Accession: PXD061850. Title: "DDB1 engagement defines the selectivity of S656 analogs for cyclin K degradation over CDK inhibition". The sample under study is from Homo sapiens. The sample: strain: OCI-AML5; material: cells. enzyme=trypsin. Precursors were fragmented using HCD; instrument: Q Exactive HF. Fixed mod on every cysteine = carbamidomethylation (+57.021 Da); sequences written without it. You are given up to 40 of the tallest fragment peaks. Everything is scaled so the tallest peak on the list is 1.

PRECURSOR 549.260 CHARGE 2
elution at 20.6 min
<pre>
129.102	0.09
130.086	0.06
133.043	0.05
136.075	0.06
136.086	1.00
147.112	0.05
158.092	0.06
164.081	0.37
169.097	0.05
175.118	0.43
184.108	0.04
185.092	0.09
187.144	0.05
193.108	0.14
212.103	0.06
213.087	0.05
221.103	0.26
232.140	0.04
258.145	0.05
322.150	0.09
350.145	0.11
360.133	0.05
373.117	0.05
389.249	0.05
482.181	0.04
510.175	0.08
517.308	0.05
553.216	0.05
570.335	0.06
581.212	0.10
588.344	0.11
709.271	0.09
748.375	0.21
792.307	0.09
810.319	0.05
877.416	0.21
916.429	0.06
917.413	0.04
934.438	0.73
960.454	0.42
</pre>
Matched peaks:
a1	136.086
y8	934.438
y1	175.118
b1	164.081
b2	221.103
y7	877.416
y6	748.375
a2	193.108
b3	350.145
y5	588.344
b5	581.212
a3	322.150
b6	709.271
b7-18	792.307
b4	510.175
y1-17	158.092
y8-18	916.429
y5-18	570.335
a5	553.216
int(CAQ)	360.133
y4	517.308
b7	810.319
y3	389.249
C(cam) immonium	133.043
y8-17	917.413
a4	482.181
Best match: [+26.0157]-HGECAQTIR (0.85)
Mods: an acetaldehyde adduct on the N-terminus
Monoisotopic mass: 1096.5084 Da
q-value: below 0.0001
Protein: Phospholipase A-2-activating protein (PLAA, Q9Y263)
Location: 260-268
Neutral mass: 1096.505 Da
Residues the ladder does not order: none